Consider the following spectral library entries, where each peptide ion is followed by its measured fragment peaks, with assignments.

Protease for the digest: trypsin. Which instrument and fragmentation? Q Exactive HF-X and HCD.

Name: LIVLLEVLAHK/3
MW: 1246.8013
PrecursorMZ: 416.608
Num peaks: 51
87.10 82
102.06 100 immonium E
110.07 127 immonium H
120.08 36
129.10 31 y(1)-H2O
130.09 44 y(1)-NH3
147.11 79 y(1)
175.12 40
181.11 25 int AH-CO
185.15 49
185.16 763 int IV-CO
199.18 999 a(2)
199.20 51
209.10 96 int AH
213.14 49
213.16 533 int IV
215.14 40 int LE-CO
227.11 46
227.17 337 b(2)
243.13 87 int LE
266.16 88 y(2)-H2O
284.17 270 y(2)
305.00 94
322.19 33 int LAH
326.24 186 b(3)
339.70 32 y(6)-H2O^2+
340.20 35
342.20 44 int LEV
345.98 117
346.97 43
355.21 203 y(3)
405.25 80 y(7)^2+
413.24 25 int EVLA
419.00 69
421.25 37 int VLAH
439.33 69 b(4)
455.29 75 int VLLE
461.79 86 y(8)^2+
468.29 208 y(4)
511.32 55 y(9)^2+
550.30 43
567.36 231 y(5)
663.38 40
678.39 68 y(6)-H2O
696.40 300 y(6)
696.66 48
809.49 431 y(7)
922.57 170 y(8)
923.56 80
1003.90 26
1021.64 24 y(9)
Assignment confidence: confident, 99%

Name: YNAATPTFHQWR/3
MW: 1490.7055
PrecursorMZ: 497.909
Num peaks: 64
110.07 97 immonium H
119.05 26
120.08 101 immonium F
129.10 116
130.05 25
130.09 23
136.08 459 immonium Y
136.09 22
143.08 21
147.04 24
147.11 101
148.06 34
158.09 24 y(1)-NH3
159.09 24 immonium W
171.11 31
175.12 58 y(1)
185.16 999
186.09 39
186.12 35
187.11 22
199.11 34
201.12 25
204.13 154
209.14 48
213.16 218
215.35 88
215.38 55
217.14 24
233.09 62
237.13 41
244.09 22
249.16 34
259.09 25
261.09 30 b(2)-NH3
272.17 24
275.17 256
277.15 23
278.11 46 b(2)
304.99 26
313.66 27 y(4)^2+
328.18 22
375.17 24
388.25 88
394.12 185
443.22 23
461.20 20
486.24 115 y(7)^2+
507.21 72
527.77 21 y(8)-H2O^2+
536.77 28 y(8)^2+
551.32 99
578.25 47
626.32 48 y(4)
666.34 90
696.34 28
721.39 26
757.50 30
763.36 31
773.38 36 y(5)
781.37 588
874.43 38 y(6)
880.44 158
881.44 160
971.48 97 y(7)
Assignment confidence: confident, 99%

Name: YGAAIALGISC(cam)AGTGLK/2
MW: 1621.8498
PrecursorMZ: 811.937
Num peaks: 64
120.08 322
129.10 315 y(1)-H2O
136.08 518 immonium Y
147.11 175 y(1)
173.13 171
175.12 381
183.15 981
185.13 102
201.12 259
211.14 552
221.09 233 b(2)
235.14 126
263.14 194
272.17 999
282.18 306
292.13 561 b(3)
313.19 126 int GAAI
318.14 114
326.17 165
335.17 153 a(4)
363.17 411 b(4)
384.22 168
397.21 244
409.23 374
431.23 160
434.20 163
439.25 168
448.25 254
502.27 166
546.29 290
547.29 325 b(6)
552.34 160
604.31 114
613.31 420
613.81 613
659.38 408
660.37 245 b(7)
662.32 110
670.82 185
671.32 442
696.37 103
706.35 465 y(7)
706.85 661
763.38 183
774.39 164
793.38 353 y(8)
802.90 226
906.48 145 y(9)
911.45 106
963.49 865 y(10)
968.48 302
1076.57 433 y(11)
1081.54 106
1082.56 110
1147.61 632 y(12)
1169.59 103
1225.62 267
1226.63 333
1260.68 135 y(13)
1340.63 139
1341.64 302
1351.65 116
1411.66 164
1412.67 371
Assignment confidence: confident, 99%

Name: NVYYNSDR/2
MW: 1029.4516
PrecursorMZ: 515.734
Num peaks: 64
72.08 332 immonium V
84.04 64
84.08 160
86.10 279
87.06 44 a(1)
88.04 49 immonium D
89.07 31
101.07 60
102.06 50
110.07 126
112.09 32 immonium R-NH3
115.09 44
126.05 35
127.09 43
129.10 232
130.09 70
136.08 122 immonium Y
141.10 31
145.06 64
145.10 31
147.11 165
155.08 30
169.10 47
169.13 77
171.08 35
173.13 45
175.12 198 y(1)
185.09 64
185.16 56
186.12 310 a(2)
189.09 42
197.13 50
201.12 31
212.10 50
213.09 117
214.12 79 b(2)
216.40 53
216.42 55
217.08 42
242.15 39
258.14 36
272.17 87
288.20 105
329.19 37
335.68 33
342.13 34
373.17 32
390.20 48
457.25 40
458.20 47
467.20 999
468.22 39
491.22 30 y(4)
521.23 46
585.34 64
592.27 80
632.30 35
654.28 94 b(5)
655.30 36
721.31 113
817.35 185 y(6)
836.34 280
926.39 35
933.40 141
Assignment confidence: fairly confident, 95%

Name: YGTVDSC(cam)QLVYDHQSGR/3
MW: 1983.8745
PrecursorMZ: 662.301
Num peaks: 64
147.11 297
155.08 188
159.09 172
169.13 178
173.09 133
173.13 238
175.12 330 y(1)
185.09 151
199.07 178
201.09 213
216.96 452
217.08 141
218.15 168
221.09 142 b(2)
242.15 175
244.16 339
246.13 154
260.20 272
261.16 130
274.12 158
304.13 166 b(3)-H2O
306.16 396
314.17 132
319.17 134 y(3)
322.14 203 b(3)
329.18 121
375.20 140
403.17 240
460.28 135
523.77 149
584.29 273 y(5)
603.78 147
607.32 139
612.79 999
644.34 135
645.33 142
652.83 281
653.32 137
665.26 169
678.35 122
688.38 199
699.32 141 y(6)
715.37 118
725.33 157 y(12)^2+
736.30 276
737.29 387
782.85 278 y(13)^2+
848.33 128
861.41 127
862.39 583 y(7)
864.36 157
865.35 380
896.43 168
961.45 365 y(8)
976.38 184
983.46 168
993.43 167
1031.55 127
1053.57 148
1070.49 139
1074.53 178 y(9)
1081.57 123
1127.52 323
1198.59 145
Assignment confidence: confident, 99%